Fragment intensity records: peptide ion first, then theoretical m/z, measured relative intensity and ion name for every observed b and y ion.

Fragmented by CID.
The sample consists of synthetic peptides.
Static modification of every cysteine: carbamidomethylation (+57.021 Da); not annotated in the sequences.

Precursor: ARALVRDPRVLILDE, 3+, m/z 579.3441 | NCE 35
391.7352, 100 [b7^2]
954.5618, 31 [y8]
737.4725, 11 [b13^2]
334.2217, 5 [b6^2]
511.3351, 2 [b5]
567.8464, 2 [b10^2]
680.9304, 2 [b12^2]
794.9859, 2 [b14^2]
412.2667, 1 [b4]
624.3884, 1 [b11^2]
754.9434, 1 [y13^2]

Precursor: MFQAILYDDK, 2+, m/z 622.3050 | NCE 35
653.3141, 100 [y5]
837.4352, 90 [y7]
965.4938, 89 [y8]
540.2300, 82 [y4]
766.3981, 52 [y6]
591.2960, 51 [b5]
704.3800, 47 [b6]
478.2119, 35 [b4]
407.1747, 30 [b3]
377.1667, 25 [y3]
279.1162, 22 [b2]
867.4433, 20 [b7]
483.2505, 18 [y8^2]
1112.5623, 17 [y9]
556.7848, 14 [y9^2]
262.1397, 13 [y2]
982.4703, 10 [b8]
1097.4972, 3 [b9]

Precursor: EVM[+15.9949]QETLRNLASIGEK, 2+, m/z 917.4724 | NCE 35
1301.6519, 100 [b11]
1501.7679, 100 [b13]
533.2930, 75 [y5]
333.1768, 50 [y3]
604.3301, 50 [y6]
852.9511, 50 [y15^2]
1230.6147, 50 [b10]
1687.8319, 50 [b15]
446.2609, 25 [y4]
803.4169, 25 [y14^2]
831.4570, 25 [y8]
844.4196, 25 [b15^2]
1388.6838, 25 [b12]

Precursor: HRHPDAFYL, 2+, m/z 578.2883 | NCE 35
513.2708, 100 [y4]
431.2262, 46 [b3]
861.4114, 15 [b7]
862.4094, 14 [y7]
295.1652, 12 [y2]
643.3059, 12 [b5]
294.1673, 11 [b2]
431.7083, 10 [y7^2]
725.3505, 9 [y6]
714.3430, 8 [b6]
357.6751, 6 [b6^2]
322.1566, 5 [b5^2]
512.7410, 5 [b8^2]
528.2790, 2 [b4]
1018.5105, 2 [y8]
442.2336, 1 [y3]

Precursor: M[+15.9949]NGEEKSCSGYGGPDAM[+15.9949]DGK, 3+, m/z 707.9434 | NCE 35
863.3564, 100 [y9]
749.3134, 45 [y7]
806.3349, 39 [y8]
687.2585, 34 [b13^2]
630.2370, 33 [b11^2]
375.1603, 21 [y7^2]
658.7477, 21 [b12^2]
930.8724, 21 [y18^2]
513.7135, 16 [y10^2]
537.2337, 16 [y5]
432.1818, 15 [y9^2]
837.8403, 14 [y16^2]
902.3616, 14 [y17^2]
403.6711, 12 [y8^2]
577.1923, 12 [b5]
665.7556, 11 [y13^2]
987.8939, 11 [y19^2]
1026.4197, 10 [y10]
585.7402, 9 [y12^2]
652.2607, 9 [y6]
959.8480, 9 [b18^2]
542.2242, 8 [y11^2]
548.7053, 8 [b10^2]
1083.4412, 8 [y11]
1096.4034, 8 [b10]
448.1497, 7 [b4]
773.3190, 7 [y15^2]
793.2983, 7 [b15^2]
952.3499, 7 [b8]
262.0856, 6 [b2]
466.1966, 6 [y4]
1170.4731, 6 [y12]
1259.4667, 6 [b11]
319.1071, 5 [b3]
520.1946, 5 [b9^2]
828.8169, 5 [b16^2]
476.6786, 4 [b8^2]
204.1343, 3 [y2]
1039.3820, 3 [b9]
1373.5096, 3 [b13]
792.3193, 2 [b7]
1316.4882, 2 [b12]

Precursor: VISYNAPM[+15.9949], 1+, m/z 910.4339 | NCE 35
648.3351, 100 [b6]
745.3879, 38 [b7]
698.2814, 23 [y6]
263.1060, 12 [y2]
334.1431, 8 [y3]
611.2494, 8 [y5]
448.1860, 6 [y4]
577.2980, 5 [b5]
811.3655, 3 [y7]

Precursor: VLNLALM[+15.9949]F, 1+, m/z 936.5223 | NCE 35
771.4433, 100 [b7]
624.4079, 55 [b6]
511.3239, 32 [b5]
724.3698, 22 [y6]
426.2057, 17 [y3]
610.3269, 12 [y5]
497.2428, 9 [y4]
313.1216, 5 [y2]
440.2867, 5 [b4]
327.2027, 3 [b3]
837.4539, 3 [y7]

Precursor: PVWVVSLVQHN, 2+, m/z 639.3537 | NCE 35
697.3628, 100 [y6]
796.4312, 86 [y7]
1081.5789, 75 [y9]
482.2762, 50 [b4]
573.3269, 49 [b10^2]
581.3446, 49 [b5]
497.2467, 42 [y4]
895.4996, 40 [y8]
383.2078, 36 [b3]
610.3307, 24 [y5]
880.5291, 18 [b8]
668.3766, 15 [b6]
270.1197, 10 [y2]
781.4607, 10 [b7]
197.1284, 9 [b2]
398.1783, 9 [y3]
541.2931, 7 [y9^2]
1008.5877, 7 [b9]
1180.6473, 3 [y10]
1145.6466, 2 [b10]
590.8273, 1 [y10^2]